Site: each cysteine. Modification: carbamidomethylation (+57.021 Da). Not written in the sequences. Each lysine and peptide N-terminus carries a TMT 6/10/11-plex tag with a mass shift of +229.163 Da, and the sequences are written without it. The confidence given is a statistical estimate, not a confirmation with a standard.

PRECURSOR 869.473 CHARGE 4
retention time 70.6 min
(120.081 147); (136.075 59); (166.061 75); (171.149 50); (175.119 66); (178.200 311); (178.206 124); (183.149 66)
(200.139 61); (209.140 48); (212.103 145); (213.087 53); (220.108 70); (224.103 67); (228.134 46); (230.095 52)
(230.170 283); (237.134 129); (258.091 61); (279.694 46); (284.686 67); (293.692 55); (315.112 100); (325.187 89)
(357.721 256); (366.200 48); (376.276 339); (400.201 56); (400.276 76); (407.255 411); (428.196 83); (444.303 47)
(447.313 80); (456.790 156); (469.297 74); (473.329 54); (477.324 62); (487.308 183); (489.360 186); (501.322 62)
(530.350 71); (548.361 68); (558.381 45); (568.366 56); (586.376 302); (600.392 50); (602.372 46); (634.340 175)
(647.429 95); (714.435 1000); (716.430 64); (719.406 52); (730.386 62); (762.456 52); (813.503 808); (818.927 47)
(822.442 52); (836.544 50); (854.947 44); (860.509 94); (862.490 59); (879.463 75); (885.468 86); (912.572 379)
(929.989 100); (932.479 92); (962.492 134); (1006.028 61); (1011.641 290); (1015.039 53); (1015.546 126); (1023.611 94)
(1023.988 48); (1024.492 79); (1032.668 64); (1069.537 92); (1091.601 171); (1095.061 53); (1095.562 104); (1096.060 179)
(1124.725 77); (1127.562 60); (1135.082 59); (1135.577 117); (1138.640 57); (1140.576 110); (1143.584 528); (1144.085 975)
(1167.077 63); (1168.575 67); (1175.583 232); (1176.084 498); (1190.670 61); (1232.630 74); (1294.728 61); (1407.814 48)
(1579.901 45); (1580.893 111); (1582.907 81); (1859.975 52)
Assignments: y1 at 376.28, y2 at 447.31, y12(2+) at 818.93, y19(2+) at 1176.08, b2 at 400.28, b3 at 487.31, b4 at 586.38, b5 at 714.44, b6 at 813.50, b7 at 912.57, b8 at 1011.64, b9 at 1124.73, y3-CH4SO at 530.35, y19-H2O(2+) at 1167.08, b3-H2O at 469.30, b4-H2O at 568.37, a4 at 558.38, internal PCG at 315.11, internal IPCG at 428.20, tag ion at 230.17
Best match: VASVQVVVIPCGITN[Deamidated]ALSEEDREALM[Oxidation]AK
How sure: 45%
Other contenders: VASVQVVVIPCGITNALSEEDREALM[Oxidation]AK picked at isotope +1, probability 40%
Measured neutral mass: 3473.863 Da

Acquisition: Organism: Mus musculus. The sample: run type: fraction series; material: liver; genotype: Hlcs floxed; time: 24 h fasted; tmt mix: eGFP-injected control and iCre-injected Hlcs liver knockout; fraction: 8. The sample was digested using trypsin. These are HCD spectra acquired on Orbitrap Fusion Lumos.